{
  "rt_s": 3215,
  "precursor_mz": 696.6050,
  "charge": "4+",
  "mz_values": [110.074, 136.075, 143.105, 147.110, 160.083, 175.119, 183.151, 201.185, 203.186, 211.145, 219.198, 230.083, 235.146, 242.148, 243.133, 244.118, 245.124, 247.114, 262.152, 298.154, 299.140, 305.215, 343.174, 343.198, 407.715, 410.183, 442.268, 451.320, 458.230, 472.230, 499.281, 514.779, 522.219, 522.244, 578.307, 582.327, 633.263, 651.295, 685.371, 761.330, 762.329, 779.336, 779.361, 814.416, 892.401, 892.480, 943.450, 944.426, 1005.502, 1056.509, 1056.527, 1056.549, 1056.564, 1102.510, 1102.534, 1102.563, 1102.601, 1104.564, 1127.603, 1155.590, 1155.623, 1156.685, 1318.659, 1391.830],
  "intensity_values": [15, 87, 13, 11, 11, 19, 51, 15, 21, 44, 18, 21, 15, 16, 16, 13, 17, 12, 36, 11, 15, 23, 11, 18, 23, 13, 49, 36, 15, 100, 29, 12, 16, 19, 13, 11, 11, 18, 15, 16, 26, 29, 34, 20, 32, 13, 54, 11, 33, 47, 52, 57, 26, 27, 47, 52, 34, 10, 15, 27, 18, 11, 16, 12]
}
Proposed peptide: [iTRAQ8plex]-HGWEELVYYTVPLIQEMESR
Probability correct: 99%
Other candidates: none in contention
Precursor mass error: -1.2 ppm
Matched intensity: 52%
Cleavages seen: 13 of 19
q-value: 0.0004
Neutral mass: 2782.391 Da
Order not fixed by the main ion series: G2-W3, Y9-V11, Q15-E16, M17-E18
Explained peaks: 110.074 is immonium H | 136.075 is immonium Y | 175.119 is y1 | 183.151 is int. PL-CO | 211.145 is int. PL | 242.148 is int. IQ | 243.133 is int. EL | 245.124 is y2-NH3 | 262.152 is y2 | 305.215 is tag ion | 407.715 is b4++ | 442.268 is b1 | 472.230 is b5++ | 522.244 is y4 | 578.307 is b7++ | 633.263 is y5-H2O | 685.371 is b3 | 761.330 is y6-H2O | 779.336 is y6 | 814.416 is b4 | 943.450 is b5 | 1005.502 is y8 | 1056.549 is b6 | 1102.563 is y9 | 1155.623 is b7 | 1318.659 is b8

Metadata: The material is from Felis catus. Recorded for this sample: time: 7 days post-infection. Protease: trypsin. MS/MS acquired on TripleTOF 5600.